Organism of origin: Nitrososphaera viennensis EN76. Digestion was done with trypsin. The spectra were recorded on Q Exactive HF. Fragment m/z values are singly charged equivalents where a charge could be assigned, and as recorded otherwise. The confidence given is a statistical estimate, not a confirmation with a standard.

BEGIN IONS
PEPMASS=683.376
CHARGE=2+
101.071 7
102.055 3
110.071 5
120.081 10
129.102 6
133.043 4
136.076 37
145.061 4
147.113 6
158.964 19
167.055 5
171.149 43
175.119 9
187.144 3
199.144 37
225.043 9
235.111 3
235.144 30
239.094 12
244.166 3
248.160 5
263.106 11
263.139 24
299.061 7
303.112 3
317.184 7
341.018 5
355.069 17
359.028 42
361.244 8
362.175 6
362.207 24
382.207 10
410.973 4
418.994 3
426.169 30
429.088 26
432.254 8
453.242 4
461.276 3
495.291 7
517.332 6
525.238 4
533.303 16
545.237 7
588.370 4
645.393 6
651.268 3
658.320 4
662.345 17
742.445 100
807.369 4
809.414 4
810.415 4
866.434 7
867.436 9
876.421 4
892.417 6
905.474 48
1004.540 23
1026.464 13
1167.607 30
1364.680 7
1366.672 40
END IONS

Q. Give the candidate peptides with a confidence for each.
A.
- VVYVM[Dioxidation]PGAGVITK - 90%

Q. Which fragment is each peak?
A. y1-18 at 129.10, imm. Y at 136.08, y1 at 147.11, a2 at 171.15, b2 at 199.14, VM[Dioxidation]-28 internal at 235.11, VY-28 internal at 235.14, y2 at 248.16, VM[Dioxidation] internal at 263.11, VY internal at 263.14, y3 at 361.24, b3 at 362.21, PGAGV internal at 382.21, YVM[Dioxidation] internal at 426.17, y9^2+ at 453.24, b4 at 461.28, PGAGVI internal at 495.29, y5 at 517.33, VYVM[Dioxidation] internal at 525.24, y6 at 588.37, y7 at 645.39, y8 at 742.45, y9 at 905.47, y10 at 1004.54, y11 at 1167.61

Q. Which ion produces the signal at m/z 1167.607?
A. m/z 1167.607 is assigned as y11, that is, the last 11 residues (YVMPGAGVITK), charge 1+.

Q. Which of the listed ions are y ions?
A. y1, y2, y3, y5, y6, y7, y8, y9, y10 and y11.